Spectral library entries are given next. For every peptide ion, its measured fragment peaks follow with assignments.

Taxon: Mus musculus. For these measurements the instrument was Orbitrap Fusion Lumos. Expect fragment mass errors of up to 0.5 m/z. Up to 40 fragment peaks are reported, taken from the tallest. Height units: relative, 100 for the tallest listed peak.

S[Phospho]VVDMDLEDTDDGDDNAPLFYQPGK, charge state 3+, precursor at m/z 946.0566
(136.06,12) imm Y
(141.09,34)
(147.13,16) y1
(169.15,19) b2-98
(183.12,28)
(201.16,12)
(204.10,36) y2
(211.12,25)
(239.09,9) a2
(240.12,29)
(241.18,11)
(247.06,13)
(268.07,15) b3-98
(283.13,20) y3-18
(292.22,11)
(301.18,100) y3
(302.23,16)
(358.20,33)
(362.04,9)
(366.04,12) b3
(383.14,26) b4-98
(411.09,11)
(412.22,25) y4-17
(413.11,15)
(439.21,10)
(461.11,11)
(473.19,9)
(481.07,9) b4
(493.24,13)
(521.34,9)
(592.22,9) y5
(629.23,15) b6-98
(649.28,10)
(739.30,14) y6
(740.11,9) y6 13C
(742.22,9) b7-98
(852.52,12) y7
(853.37,10)
(949.43,22) y8
(950.53,15) y8 13C
Match confidence: 99%